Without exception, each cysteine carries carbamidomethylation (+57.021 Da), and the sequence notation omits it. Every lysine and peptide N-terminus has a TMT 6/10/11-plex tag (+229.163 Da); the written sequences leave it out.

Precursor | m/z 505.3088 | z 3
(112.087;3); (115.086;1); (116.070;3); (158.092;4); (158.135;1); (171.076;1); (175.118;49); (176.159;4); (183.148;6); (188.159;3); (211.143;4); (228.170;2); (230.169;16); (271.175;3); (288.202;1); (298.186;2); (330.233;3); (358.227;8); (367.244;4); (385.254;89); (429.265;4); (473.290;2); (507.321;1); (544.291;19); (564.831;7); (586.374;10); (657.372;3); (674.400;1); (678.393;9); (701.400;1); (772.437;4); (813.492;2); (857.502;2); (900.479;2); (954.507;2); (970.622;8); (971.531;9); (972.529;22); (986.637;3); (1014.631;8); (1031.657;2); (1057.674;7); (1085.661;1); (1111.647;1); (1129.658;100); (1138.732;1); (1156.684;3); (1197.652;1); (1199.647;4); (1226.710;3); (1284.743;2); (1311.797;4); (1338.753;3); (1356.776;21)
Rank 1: QADLKDPLR
Chance of being right: 0.99
Competing matches: none
PTMs: only the fixed ones
Matched intensity: 74%
Protein match: Catenin alpha (NEMVEDRAFT_v1g82641, A7RIF5)
Position in protein: 180-188
Protein's organism: Nematostella vectensis
Annotation: R-NH3 immonium 112.087, y(1)-NH3 158.092, y(1) 175.118, int(PL-CO) 183.148, int(PL) 211.143, whole tag 230.169, y(2)-NH3 271.175, y(2) 288.202, a(1) 330.233, b(1) 358.227, y(3)-H2O 367.244, y(3) 385.254, b(2) 429.265, int(KD) 473.290, b(3) 544.291, int(DLK) 586.374, b(4) 657.372, int(DLKD) 701.400, y(6) 970.622, a(5) 986.637, b(5) 1014.631, b(6)-H2O 1111.647, b(6) 1129.658, y(8) 1156.684, b(7) 1226.710

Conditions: Derived from Nematostella vectensis. Recorded for this sample: material: decellularized mesoglea (extracellular matrix). For digestion, trypsin was used. Instrument: Q Exactive.